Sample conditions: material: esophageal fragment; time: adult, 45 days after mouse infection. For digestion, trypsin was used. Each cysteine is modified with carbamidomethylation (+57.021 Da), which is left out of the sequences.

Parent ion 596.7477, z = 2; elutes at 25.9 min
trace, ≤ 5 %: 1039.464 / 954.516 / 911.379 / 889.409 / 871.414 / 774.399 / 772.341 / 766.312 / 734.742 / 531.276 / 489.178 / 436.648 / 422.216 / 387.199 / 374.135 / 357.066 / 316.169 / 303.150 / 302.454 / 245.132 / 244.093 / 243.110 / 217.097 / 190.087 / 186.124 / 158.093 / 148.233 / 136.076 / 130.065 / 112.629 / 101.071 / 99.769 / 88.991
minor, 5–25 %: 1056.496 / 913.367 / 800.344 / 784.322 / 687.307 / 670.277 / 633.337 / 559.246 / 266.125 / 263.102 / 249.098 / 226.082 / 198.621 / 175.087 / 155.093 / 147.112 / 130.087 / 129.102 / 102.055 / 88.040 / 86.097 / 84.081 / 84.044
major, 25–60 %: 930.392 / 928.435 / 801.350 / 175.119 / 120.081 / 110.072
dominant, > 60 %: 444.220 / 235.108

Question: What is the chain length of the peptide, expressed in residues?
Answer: The peptide is 10 residues long.

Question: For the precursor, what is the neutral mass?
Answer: 1191.481 Da, the result of (m/z minus 1.00728) times 2.

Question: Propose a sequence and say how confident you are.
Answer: DFENQDGPDR
Estimated confidence: 99%
Other contenders: none found

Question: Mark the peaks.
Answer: 175.12 [y1+], 387.20 [y3+], 444.22 [y4+], 559.25 [y5+], 687.31 [y6+], 801.35 [y7+], 930.39 [y8+], 263.10 [b2+], 158.09 [y1-NH3+], 670.28 [y6-NH3+], 784.32 [y7-NH3+], 913.37 [y8-NH3+], 374.14 [b3-H2O+], 88.04 [a1+], 235.11 [a2+], 226.08 [internal EN-H2O], 243.11 [internal NQ], 244.09 [internal EN], 84.04 [imm. E-H2O], 101.07 [imm. Q], 102.06 [imm. E], 120.08 [imm. F]

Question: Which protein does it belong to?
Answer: HABP4_PAI-RBP1 domain-containing protein (G4VL28), residues 188 to 197 (other genes whose proteins hold it: 1).

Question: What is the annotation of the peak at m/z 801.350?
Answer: That peak, m/z 801.350, is y7+: the last 7 residues (NQDGPDR), charge 1+.